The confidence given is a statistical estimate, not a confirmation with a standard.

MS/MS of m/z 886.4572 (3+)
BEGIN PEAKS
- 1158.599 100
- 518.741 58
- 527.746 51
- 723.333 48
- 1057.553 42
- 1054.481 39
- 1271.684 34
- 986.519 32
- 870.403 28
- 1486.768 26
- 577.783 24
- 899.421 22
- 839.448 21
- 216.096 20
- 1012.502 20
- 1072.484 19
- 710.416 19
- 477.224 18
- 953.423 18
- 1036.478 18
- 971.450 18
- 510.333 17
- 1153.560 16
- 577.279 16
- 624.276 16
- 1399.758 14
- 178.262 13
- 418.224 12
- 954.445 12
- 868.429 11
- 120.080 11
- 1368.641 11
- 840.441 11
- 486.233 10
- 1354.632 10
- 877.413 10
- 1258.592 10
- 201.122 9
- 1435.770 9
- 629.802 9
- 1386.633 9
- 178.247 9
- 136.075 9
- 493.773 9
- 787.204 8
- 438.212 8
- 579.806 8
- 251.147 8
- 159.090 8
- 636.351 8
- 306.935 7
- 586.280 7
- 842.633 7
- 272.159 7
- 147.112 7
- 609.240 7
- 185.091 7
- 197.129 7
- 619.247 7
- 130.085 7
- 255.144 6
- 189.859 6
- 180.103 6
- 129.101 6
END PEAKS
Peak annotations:
m/z 147.112: y1 +K
m/z 510.333: y4 +HLL
m/z 710.416: y6 +AE
m/z 839.448: y7 +E
m/z 986.519: y8 +F
m/z 493.773: y8²⁺
m/z 1057.553: y9 +A
m/z 1158.599: y10 +T
m/z 579.806: y10²⁺
m/z 1271.684: y11 +I
m/z 636.351: y11²⁺
m/z 1399.758: y12 +Q
m/z 1486.768: y13 +S
m/z 438.212: b5
m/z 624.276: b7 +AD
m/z 723.333: b8 +V
m/z 870.403: b9 +F
m/z 971.450: b10 +T
m/z 486.233: b10²⁺
m/z 1072.484: b11 +T
m/z 586.280: b12²⁺ +V
m/z 1258.592: b13 +S
m/z 629.802: b13²⁺
m/z 1386.633: b14 +Q
m/z 129.101: y1-H2O
m/z 130.085: y1-NH3
m/z 953.423: b10-H2O
m/z 477.224: b10-H2O²⁺
m/z 1054.481: b11-H2O
m/z 527.746: b11-H2O²⁺
m/z 1153.560: b12-H2O
m/z 577.279: b12-H2O²⁺
m/z 1368.641: b14-H2O
m/z 201.122: int. TV
m/z 216.096: int. SQ
m/z 251.147: int. HL
m/z 120.080: imm(F)
Match: AAAHSADVFTTVSQITAFEAEHLLK
Reliability: 0.99
Modified residues: none
Chemical formula: C119H185N31O38
Monoisotopic mass: 2656.3497 Da
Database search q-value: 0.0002
Measured neutral mass: 2656.350 Da
Residues whose order the peaks leave open: A1-S5, A6-D7, A20-E21, H22-L24

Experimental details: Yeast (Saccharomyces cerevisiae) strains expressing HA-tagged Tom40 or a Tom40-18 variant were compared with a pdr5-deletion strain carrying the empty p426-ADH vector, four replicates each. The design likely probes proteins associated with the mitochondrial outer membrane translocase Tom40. Protease: trypsin. Which fragmentation method? HCD.